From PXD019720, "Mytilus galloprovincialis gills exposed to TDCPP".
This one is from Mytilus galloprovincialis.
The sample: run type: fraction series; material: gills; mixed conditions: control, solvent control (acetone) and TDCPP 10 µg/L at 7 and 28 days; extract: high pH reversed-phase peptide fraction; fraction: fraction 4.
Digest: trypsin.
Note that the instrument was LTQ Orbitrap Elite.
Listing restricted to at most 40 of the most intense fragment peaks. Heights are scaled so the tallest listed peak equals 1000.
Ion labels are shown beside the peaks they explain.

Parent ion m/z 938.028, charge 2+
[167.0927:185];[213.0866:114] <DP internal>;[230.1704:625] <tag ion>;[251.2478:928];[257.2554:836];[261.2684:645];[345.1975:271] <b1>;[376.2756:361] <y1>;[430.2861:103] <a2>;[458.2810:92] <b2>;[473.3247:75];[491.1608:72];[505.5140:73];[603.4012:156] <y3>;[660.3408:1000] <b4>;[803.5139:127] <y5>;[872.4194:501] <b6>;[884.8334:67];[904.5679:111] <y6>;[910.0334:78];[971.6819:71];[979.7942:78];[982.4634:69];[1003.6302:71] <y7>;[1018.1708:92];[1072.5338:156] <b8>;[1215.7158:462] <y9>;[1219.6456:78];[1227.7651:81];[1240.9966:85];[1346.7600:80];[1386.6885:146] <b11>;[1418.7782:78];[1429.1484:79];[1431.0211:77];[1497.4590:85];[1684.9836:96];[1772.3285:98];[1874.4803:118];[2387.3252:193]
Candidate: (tmt)-DISDPDVTSINIK(tmt)
Conf.: high, 99%
Next best: none found
Explained intensity: 49%
Bonds covered: 9 of 12
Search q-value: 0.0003
Measured neutral mass: 1874.041 Da